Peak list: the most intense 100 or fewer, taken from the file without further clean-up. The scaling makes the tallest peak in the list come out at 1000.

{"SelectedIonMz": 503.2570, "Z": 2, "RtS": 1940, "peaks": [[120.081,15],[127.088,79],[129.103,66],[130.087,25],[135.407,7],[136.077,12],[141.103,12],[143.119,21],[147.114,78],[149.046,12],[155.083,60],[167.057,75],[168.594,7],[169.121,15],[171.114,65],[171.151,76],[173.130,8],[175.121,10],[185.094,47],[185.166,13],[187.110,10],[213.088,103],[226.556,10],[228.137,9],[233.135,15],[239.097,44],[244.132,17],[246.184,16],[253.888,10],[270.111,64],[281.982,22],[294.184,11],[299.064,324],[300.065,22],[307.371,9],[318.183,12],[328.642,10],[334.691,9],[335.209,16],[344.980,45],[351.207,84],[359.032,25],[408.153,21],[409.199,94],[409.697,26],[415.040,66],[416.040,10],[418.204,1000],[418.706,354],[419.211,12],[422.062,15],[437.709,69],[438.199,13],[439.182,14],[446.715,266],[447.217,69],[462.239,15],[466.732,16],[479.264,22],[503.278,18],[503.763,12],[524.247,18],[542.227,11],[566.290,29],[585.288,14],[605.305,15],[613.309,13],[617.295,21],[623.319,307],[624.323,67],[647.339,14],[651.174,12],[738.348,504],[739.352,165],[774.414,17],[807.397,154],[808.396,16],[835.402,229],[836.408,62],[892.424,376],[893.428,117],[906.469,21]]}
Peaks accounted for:
120.081	immonium F
127.088	internal-GP-CO
129.103	y1-H2O
130.087	y1-NH3
143.119	a2
147.114	y1
155.083	internal-GP
171.114	b2
185.094	internal-PD-CO
213.088	internal-PD
270.111	internal-GPD
294.184	y2
351.207	y3
409.199	y8-H2O++
409.697	y8-H2O++ isotope
418.204	y8++
418.706	y8++ isotope
419.211	y8++ 2nd isotope
437.709	y9-H2O++
438.199	y9-NH3++
446.715	y9++
447.217	y9++ isotope
462.239	y4-NH3
479.264	y4
542.227	internal-PDGSQG
605.305	y6-H2O
623.319	y6
624.323	y6 isotope
738.348	y7
739.352	y7 isotope
835.402	y8
836.408	y8 isotope
892.424	y9
893.428	y9 isotope
First choice: LGPDGSQGFK
Probability correct: 99%
Competing matches: none
Precursor mass error: +6.7 ppm; Intensity explained: 77%; From protein: SUZ RNA-binding domain-containing (SZRD1, Q7Z422); Order taken from the database: G5-S6

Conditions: Biological source: Homo sapiens. Fragmented using HCD.